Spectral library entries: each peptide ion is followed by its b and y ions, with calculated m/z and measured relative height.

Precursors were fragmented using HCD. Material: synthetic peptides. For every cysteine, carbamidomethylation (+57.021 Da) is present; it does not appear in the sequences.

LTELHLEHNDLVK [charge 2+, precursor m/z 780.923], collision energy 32
* 147.113 (27) <y(1)>
* 215.139 (17) <b(2)>
* 246.181 (17) <y(2)>
* 344.182 (19) <b(3)>
* 359.265 (10) <y(3)>
* 457.266 (5) <b(4)>
* 474.292 (6) <y(4)>
* 487.259 (2) <b(8)(2+)>
* 544.280 (8) <b(9)(2+)>
* 552.793 (27) <y(9)(2+)>
* 588.335 (11) <y(5)>
* 594.325 (22) <b(5)>
* 601.794 (100) <b(10)(2+)>
* 658.336 (28) <b(11)(2+)>
* 673.857 (9) <y(11)(2+)>
* 707.409 (13) <b(6)>
* 707.870 (7) <b(12)(2+)>
* 724.381 (12) <y(12)(2+)>
* 725.394 (20) <y(6)>
* 836.451 (18) <b(7)>
* 854.437 (25) <y(7)>
* 967.521 (35) <y(8)>
* 973.510 (4) <b(8)>
* 1087.553 (6) <b(9)>
* 1104.580 (33) <y(9)>
* 1202.580 (16) <b(10)>
* 1217.664 (6) <y(10)>
* 1315.664 (14) <b(11)>
* 1346.706 (4) <y(11)>
* 1414.733 (6) <b(12)>

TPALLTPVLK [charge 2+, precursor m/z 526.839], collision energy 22
* 147.113 (32) <y(1)>
* 199.108 (44) <b(2)>
* 260.197 (11) <y(2)>
* 270.145 (39) <b(3)>
* 383.229 (35) <b(4)>
* 456.318 (18) <y(4)>
* 476.315 (100) <y(9)(2+)>
* 496.313 (26) <b(5)>
* 557.366 (42) <y(5)>
* 670.450 (77) <y(6)>
* 783.534 (26) <y(7)>
* 854.571 (42) <y(8)>
* 906.566 (11) <b(9)>

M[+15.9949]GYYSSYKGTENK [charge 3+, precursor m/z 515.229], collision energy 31
* 147.113 (56) <y(1)>
* 205.064 (21) <b(2)>
* 261.156 (49) <y(2)>
* 338.685 (18) <y(6)(2+)>
* 368.127 (23) <b(3)>
* 463.733 (21) <y(8)(2+)>
* 507.249 (100) <y(9)(2+)>
* 548.267 (67) <y(5)>
* 588.780 (100) <y(10)(2+)>
* 670.312 (25) <y(11)(2+)>
* 676.362 (21) <y(6)>
* 698.823 (41) <y(12)(2+)>
* 839.426 (10) <y(7)>
* 926.458 (10) <y(8)>
* 1013.490 (15) <y(9)>

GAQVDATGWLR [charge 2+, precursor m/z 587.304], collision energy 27
* 129.066 (16) <b(2)>
* 175.119 (6) <y(1)>
* 257.124 (55) <b(3)>
* 288.203 (8) <y(2)>
* 356.193 (12) <b(4)>
* 409.711 (1) <y(7)(2+)>
* 459.246 (1) <y(8)(2+)>
* 471.220 (4) <b(5)>
* 474.282 (5) <y(3)>
* 523.275 (9) <y(9)(2+)>
* 531.304 (24) <y(4)>
* 542.257 (4) <b(6)>
* 558.793 (1) <y(10)(2+)>
* 632.352 (27) <y(5)>
* 643.305 (3) <b(7)>
* 700.326 (1) <b(8)>
* 703.389 (31) <y(6)>
* 818.416 (100) <y(7)>
* 886.405 (1) <b(9)>
* 917.484 (63) <y(8)>
* 999.489 (1) <b(10)>
* 1045.542 (3) <y(9)>

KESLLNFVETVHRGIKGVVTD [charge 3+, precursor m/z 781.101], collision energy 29
* 134.045 (15) <y(1)>
* 235.092 (100) <y(2)>
* 258.145 (32) <b(2)>
* 334.161 (18) <y(3)>
* 345.177 (14) <b(3)>
* 458.261 (7) <b(4)>
* 571.345 (16) <b(5)>
* 618.346 (25) <y(6)>
* 641.367 (13) <y(12)(2+)>
* 685.388 (20) <b(6)>
* 705.889 (7) <y(13)(2+)>
* 731.430 (32) <y(7)>
* 755.423 (11) <y(14)(2+)>
* 832.456 (19) <b(7)>
* 885.979 (16) <y(16)(2+)>
* 931.525 (10) <b(8)>
* 942.521 (9) <y(17)(2+)>
* 1042.579 (11) <y(19)(2+)>
* 1060.567 (9) <b(9)>
* 1081.611 (12) <y(10)>